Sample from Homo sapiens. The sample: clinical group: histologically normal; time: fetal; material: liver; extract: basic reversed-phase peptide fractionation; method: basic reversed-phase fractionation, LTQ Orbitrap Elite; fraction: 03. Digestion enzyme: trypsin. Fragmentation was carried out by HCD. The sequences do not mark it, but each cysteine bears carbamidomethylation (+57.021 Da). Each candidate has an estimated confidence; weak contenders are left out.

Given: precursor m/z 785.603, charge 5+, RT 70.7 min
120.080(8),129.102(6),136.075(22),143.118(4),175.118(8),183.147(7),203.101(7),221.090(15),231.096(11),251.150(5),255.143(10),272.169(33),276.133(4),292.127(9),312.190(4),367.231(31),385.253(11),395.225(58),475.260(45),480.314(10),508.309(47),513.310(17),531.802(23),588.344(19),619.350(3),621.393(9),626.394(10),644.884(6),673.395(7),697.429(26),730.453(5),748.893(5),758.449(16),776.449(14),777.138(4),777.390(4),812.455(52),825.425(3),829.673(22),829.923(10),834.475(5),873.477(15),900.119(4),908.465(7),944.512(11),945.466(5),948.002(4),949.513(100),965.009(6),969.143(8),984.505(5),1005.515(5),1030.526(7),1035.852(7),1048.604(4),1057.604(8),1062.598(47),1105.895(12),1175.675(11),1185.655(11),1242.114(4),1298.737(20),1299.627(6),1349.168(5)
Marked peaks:
y16++: 908.465
y17++: 965.009
y18++: 1030.526
y22++: 1242.114
y23++: 1299.627
y24++: 1349.168
y25+++: 945.466
y26+++: 969.143
y28+++: 1035.852
y30+++: 1105.895
b2: 221.090
b3: 292.127
y1-H2O: 129.102
imm(F): 120.080
imm(Y): 136.075
Best match: YGAFGLPITVAHVDGQTHMLFGSDRMELLAHLLGEK, probability 0.90
Theoretical neutral mass: 3922.9862 Da
Observed mass: 3922.979 Da
Order taken from the database: Y1-G2, F4-L6, P7-I8, T9-V10, G15-H18, F21-K36